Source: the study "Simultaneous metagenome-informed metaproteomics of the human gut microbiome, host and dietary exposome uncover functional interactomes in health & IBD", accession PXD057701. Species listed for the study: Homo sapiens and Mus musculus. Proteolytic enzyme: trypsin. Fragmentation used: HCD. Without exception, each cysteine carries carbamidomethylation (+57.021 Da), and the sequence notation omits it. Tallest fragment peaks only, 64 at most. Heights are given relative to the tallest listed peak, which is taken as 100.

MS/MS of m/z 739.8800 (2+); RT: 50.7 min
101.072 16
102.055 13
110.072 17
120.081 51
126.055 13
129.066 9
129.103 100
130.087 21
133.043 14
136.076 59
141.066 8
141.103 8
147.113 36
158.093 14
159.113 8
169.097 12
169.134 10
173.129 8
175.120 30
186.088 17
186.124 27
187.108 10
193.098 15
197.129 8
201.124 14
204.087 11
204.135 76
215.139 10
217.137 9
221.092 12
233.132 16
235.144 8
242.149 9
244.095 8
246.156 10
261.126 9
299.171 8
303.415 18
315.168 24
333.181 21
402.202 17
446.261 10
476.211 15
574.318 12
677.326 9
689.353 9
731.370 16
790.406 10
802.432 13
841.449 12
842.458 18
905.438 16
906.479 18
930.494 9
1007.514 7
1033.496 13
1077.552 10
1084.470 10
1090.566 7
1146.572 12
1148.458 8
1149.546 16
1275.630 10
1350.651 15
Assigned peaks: 129.10 is y1-H2O, 204.14 is y2, 120.08 is imm F, 147.11 is y1, 186.12 is b2, 315.17 is y3-H2O, 333.18 is y3, 130.09 is y1-NH3, 402.20 is b4, 905.44 is b8, 101.07 is imm Q, 731.37 is parent-NH3²⁺, 1350.65 is y12, 1033.50 is b9, 102.06 is imm E, 802.43 is y7, 169.10 is b2-NH3, 574.32 is y5, 1146.57 is b10, 1077.55 is y9, 790.41 is b7, 1275.63 is b11, 446.26 is y4, 187.11 is y2-NH3, 930.49 is y8, 689.35 is y6, 677.33 is b6, 242.15 is internal QL, 244.10 is internal N[+0.9840]Q
Call: KGTDFQLN[+0.9840]QLEGK [0.99]
Elemental formula: C64H103N17O23
Calculated monoisotopic mass: 1477.7413 Da
Residues whose order the peaks leave open: T3-D4